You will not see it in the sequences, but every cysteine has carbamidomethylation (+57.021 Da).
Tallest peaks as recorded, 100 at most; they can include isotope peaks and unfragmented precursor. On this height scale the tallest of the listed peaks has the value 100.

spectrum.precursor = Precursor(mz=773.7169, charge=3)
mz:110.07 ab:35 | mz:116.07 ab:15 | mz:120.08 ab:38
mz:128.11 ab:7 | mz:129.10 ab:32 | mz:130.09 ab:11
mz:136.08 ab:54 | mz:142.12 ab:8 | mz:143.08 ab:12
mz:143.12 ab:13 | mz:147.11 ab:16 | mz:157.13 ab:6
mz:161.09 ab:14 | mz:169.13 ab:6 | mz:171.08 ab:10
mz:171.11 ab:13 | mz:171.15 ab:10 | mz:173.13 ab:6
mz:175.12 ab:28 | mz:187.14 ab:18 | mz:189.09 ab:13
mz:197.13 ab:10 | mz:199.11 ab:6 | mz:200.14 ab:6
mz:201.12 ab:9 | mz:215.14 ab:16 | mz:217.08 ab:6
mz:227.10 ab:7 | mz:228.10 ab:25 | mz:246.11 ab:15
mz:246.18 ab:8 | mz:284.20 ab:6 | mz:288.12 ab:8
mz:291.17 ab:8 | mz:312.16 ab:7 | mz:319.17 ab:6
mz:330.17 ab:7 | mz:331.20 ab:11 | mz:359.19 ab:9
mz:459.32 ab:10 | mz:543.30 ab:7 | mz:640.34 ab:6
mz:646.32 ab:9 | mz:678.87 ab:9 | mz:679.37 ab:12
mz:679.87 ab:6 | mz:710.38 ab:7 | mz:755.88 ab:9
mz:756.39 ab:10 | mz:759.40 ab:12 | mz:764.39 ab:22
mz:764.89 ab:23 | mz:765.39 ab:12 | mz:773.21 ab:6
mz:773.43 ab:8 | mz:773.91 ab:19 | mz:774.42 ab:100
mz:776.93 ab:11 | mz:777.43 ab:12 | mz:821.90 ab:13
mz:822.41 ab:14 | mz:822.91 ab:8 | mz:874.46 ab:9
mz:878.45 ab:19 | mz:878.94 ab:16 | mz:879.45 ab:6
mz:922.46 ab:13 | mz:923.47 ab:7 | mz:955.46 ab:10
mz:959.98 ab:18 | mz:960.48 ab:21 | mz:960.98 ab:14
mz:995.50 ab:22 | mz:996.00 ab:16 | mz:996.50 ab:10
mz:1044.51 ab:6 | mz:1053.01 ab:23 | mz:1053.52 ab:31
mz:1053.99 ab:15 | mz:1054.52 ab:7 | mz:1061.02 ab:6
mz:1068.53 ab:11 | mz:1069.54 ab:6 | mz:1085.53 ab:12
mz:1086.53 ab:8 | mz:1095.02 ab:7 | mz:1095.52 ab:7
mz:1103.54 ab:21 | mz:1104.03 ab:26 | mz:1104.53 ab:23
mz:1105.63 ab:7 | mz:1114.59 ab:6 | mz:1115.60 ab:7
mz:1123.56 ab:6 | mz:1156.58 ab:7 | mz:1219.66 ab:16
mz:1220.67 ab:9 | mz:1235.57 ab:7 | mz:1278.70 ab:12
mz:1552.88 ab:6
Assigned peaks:
y1: 175.12
y3: 459.32
y8: 1123.56
y11^2: 764.39
y12^2: 821.90
y13^2: 878.45
y14^2: 959.98
y15^2: 995.50
y16^2: 1053.01
y17^2: 1103.54
b2: 215.14
b3: 330.17
y11-NH3^2: 755.88
y16-NH3^2: 1044.51
y17-NH3^2: 1095.02
b2-H2O: 197.13
b3-H2O: 312.16
a2: 187.14
internal TDA: 288.12
Imm-Y: 136.08
y11-NH3^2 M+1: 756.39
y11^2 M+1: 764.89
y11^2 M+2: 765.39
y13^2 M+1: 878.94
y13^2 M+2: 879.45
y14^2 M+1: 960.48
y14^2 M+2: 960.98
y15^2 M+1: 996.00
y15^2 M+2: 996.50
y16^2 M+1: 1053.52
y17-NH3^2 M+1: 1095.52
Possible peptides:
- ITDAYLDQYLWYEADKRR (confidence 0.99)
Formula: C106H155N27O32
Monoisotopic mass: 2318.1331 Da
Precursor error: -1.8 ppm
Bonds covered: 10 of 17
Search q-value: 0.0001
Protein match: Pre-mRNA-processing-splicing factor 8 (PRPF8, Q6P2Q9)
Residues: 917-934
Residues the ladder does not order: Q8-L10, W11-D15, K16-R17

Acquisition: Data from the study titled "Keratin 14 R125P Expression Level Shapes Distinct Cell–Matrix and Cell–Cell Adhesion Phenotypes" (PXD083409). The material is from Homo sapiens. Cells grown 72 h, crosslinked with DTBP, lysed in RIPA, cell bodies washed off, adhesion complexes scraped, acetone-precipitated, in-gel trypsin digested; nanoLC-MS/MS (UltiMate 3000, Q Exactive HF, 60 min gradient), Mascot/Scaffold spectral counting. The sample: material: integrin adhesion complexes from keratinocytes; time: 72 h culture; extract: DTBP-crosslinked integrin adhesion complex isolation, in-gel trypsin digestion. For digestion, trypsin was used. Mass spectrometer used: Q Exactive HF.